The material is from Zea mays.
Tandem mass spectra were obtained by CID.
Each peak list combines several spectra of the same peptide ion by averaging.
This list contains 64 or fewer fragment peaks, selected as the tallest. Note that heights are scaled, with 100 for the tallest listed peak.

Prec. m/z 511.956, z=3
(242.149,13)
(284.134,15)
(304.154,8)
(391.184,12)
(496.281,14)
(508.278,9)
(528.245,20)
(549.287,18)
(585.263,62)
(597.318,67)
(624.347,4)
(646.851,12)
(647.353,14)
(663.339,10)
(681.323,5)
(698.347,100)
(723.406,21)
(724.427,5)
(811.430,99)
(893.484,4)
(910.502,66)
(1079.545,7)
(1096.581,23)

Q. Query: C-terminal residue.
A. Residue: arginine (R).

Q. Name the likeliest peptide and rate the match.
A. LQVPWVILGHSER - 0.99

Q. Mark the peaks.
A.
b2 242.149
y5-H2O++ 284.134
y2 304.154
y3 391.184
internal-PWVI 496.281
y4 528.245
y5 585.263
y10++ 597.318
b5 624.347
y11++ 646.851
y11++ 13C 647.353
y6-NH3 681.323
y6 698.347
b6 723.406
y7 811.430
y8-NH3 893.484
y8 910.502
y9-NH3 1079.545
y9 1096.581